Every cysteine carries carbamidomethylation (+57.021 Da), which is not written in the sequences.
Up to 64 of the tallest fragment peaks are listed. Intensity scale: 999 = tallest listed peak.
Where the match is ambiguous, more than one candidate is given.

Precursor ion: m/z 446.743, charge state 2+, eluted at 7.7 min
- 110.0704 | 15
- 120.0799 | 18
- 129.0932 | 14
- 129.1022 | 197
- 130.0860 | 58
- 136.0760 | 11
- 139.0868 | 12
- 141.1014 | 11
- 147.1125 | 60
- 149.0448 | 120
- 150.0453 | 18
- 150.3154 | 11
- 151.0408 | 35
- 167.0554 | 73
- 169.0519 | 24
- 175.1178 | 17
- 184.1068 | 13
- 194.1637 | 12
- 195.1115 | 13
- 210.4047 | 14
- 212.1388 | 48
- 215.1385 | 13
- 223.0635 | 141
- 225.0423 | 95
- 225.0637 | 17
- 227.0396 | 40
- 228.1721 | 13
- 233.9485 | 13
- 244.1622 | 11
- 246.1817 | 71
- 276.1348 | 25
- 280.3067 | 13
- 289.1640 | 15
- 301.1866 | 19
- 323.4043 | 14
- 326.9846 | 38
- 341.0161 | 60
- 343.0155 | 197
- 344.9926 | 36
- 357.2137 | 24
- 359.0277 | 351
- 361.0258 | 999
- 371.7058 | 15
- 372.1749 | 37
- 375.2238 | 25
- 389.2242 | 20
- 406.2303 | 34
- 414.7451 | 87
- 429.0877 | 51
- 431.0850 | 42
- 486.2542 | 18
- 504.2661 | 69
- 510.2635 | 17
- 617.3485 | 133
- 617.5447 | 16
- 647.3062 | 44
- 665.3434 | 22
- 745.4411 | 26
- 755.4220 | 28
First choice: M(+15.99)KIEEVK (99%)
Share of listed intensity explained: 25% | Bond coverage: 6 of 6 | From protein: RuvB-like 1 (RUVBL1, Q9Y265) | Precursor neutral mass: 891.471 Da
Explained peaks:
| m/z | ion |
|---|---|
| 129.10 | y1-H2O |
| 130.09 | y1-NH3 |
| 147.11 | y1 |
| 212.14 | b2-CH4SO |
| 228.17 | y2-H2O |
| 246.18 | y2 |
| 276.13 | b2 |
| 357.21 | y3-H2O |
| 375.22 | y3 |
| 389.22 | b3 |
| 414.75 | p-CH4SO++ |
| 486.25 | y4-H2O |
| 504.27 | y4 |
| 617.35 | y5 |
| 647.31 | b5 |
| 745.44 | y6 |

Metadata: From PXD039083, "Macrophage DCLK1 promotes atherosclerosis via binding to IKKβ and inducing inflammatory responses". The sample was obtained from Homo sapiens. The sample: strain: HEK293T; material: cell lysate immunoprecipitate; genotype: Flag-DCLK1 overexpression; extract: co-immunoprecipitation. Enzyme: trypsin. Instrument: Q Exactive Plus (fragmentation by HCD).